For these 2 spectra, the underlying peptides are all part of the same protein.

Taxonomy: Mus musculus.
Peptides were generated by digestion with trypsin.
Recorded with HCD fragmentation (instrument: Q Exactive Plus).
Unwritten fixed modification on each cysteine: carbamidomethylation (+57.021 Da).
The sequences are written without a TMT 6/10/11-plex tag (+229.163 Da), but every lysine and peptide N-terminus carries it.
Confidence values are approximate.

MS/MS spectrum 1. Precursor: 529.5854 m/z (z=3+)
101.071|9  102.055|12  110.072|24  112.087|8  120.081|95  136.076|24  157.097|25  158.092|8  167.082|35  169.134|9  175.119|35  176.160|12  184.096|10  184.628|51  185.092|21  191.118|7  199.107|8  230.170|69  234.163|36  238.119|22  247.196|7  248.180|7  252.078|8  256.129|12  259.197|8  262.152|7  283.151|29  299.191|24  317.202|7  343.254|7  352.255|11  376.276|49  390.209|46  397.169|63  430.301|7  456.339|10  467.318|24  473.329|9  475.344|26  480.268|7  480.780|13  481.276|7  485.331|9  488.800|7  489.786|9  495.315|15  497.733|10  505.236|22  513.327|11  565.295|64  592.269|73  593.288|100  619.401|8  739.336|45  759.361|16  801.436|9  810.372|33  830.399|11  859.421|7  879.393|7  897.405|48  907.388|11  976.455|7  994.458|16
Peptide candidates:
- S[Phospho]PVPSAFSDQSR, 99%
Ion assignments:
101.071|9(Q immonium)  102.055|12(?)  110.072|24(?)  112.087|8(R-NH3 immonium)  120.081|95(F immonium)  136.076|24(?)  157.097|25(internal PS-CO)  158.092|8(y1-NH3)  167.082|35(internal PS-H2O)  169.134|9(?)  175.119|35(y1)  176.160|12(?)  184.096|10(?)  184.628|51(?)  185.092|21(internal PS)  191.118|7(?)  199.107|8(?)  230.170|69(tag ion)  234.163|36(?)  238.119|22(internal PSA-H2O)  247.196|7(?)  248.180|7(?)  252.078|8(?)  256.129|12(internal PSA)  259.197|8(?)  262.152|7(y2)  283.151|29(?)  299.191|24(?)  317.202|7(?)  343.254|7(?)  352.255|11(?)  376.276|49(?)  390.209|46(y3)  397.169|63(b1)  430.301|7(?)  456.339|10(?)  467.318|24(?)  473.329|9(?)  475.344|26(?)  480.268|7(?)  480.780|13(?)  481.276|7(?)  485.331|9(?)  488.800|7(?)  489.786|9(?)  495.315|15(b3-H3PO4)  497.733|10(y9 2+)  505.236|22(y4)  513.327|11(?)  565.295|64(a3)  592.269|73(y5)  593.288|100(b3)  619.401|8(?)  739.336|45(y6)  759.361|16(b5-H2O)  801.436|9(?)  810.372|33(y7)  830.399|11(b6-H2O)  859.421|7(?)  879.393|7(y8-H2O)  897.405|48(y8)  907.388|11(?)  976.455|7(y9-H2O)  994.458|16(y9)

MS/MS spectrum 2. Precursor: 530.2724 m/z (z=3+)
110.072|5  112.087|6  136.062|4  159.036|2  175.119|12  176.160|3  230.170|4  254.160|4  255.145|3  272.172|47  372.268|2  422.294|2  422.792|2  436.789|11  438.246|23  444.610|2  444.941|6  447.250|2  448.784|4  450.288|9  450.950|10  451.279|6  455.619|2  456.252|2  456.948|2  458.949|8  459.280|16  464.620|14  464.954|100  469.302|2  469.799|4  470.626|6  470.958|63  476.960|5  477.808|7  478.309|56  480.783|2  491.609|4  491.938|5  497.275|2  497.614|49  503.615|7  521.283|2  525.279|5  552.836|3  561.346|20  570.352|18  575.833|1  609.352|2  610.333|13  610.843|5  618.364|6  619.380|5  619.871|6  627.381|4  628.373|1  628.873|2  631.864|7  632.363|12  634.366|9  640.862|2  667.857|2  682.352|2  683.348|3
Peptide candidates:
- RKET[Phospho]PS[Phospho]PR, 99%
Ion assignments:
110.072|5(?)  112.087|6(R-NH3 immonium)  136.062|4(?)  159.036|2(?)  175.119|12(y1)  176.160|3(?)  230.170|4(tag ion)  254.160|4(y2-H2O)  255.145|3(y2-NH3)  272.172|47(y2)  372.268|2(b2 2+)  422.294|2(?)  422.792|2(?)  436.789|11(b3 2+)  438.246|23(y4-H3PO4)  444.610|2(?)  444.941|6(?)  447.250|2(?)  448.784|4(?)  450.288|9(?)  450.950|10(?)  451.279|6(?)  455.619|2(?)  456.252|2(?)  456.948|2(?)  458.949|8(?)  459.280|16(?)  464.620|14(?)  464.954|100(?)  469.302|2(?)  469.799|4(?)  470.626|6(?)  470.958|63(?)  476.960|5(?)  477.808|7(?)  478.309|56(b4-H3PO4 2+)  480.783|2(?)  491.609|4(?)  491.938|5(?)  497.275|2(?)  497.614|49(p-H3PO4 3+)  503.615|7(?)  521.283|2(?)  525.279|5(?)  552.836|3(?)  561.346|20(?)  570.352|18(?)  575.833|1(?)  609.352|2(?)  610.333|13(b6-H3PO4 2+)  610.843|5(?)  618.364|6(?)  619.380|5(?)  619.871|6(?)  627.381|4(?)  628.373|1(?)  628.873|2(?)  631.864|7(?)  632.363|12(?)  634.366|9(?)  640.862|2(?)  667.857|2(?)  682.352|2(?)  683.348|3(?)

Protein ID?
Serine/arginine repetitive matrix protein 2 (Srrm2, Q8BTI8).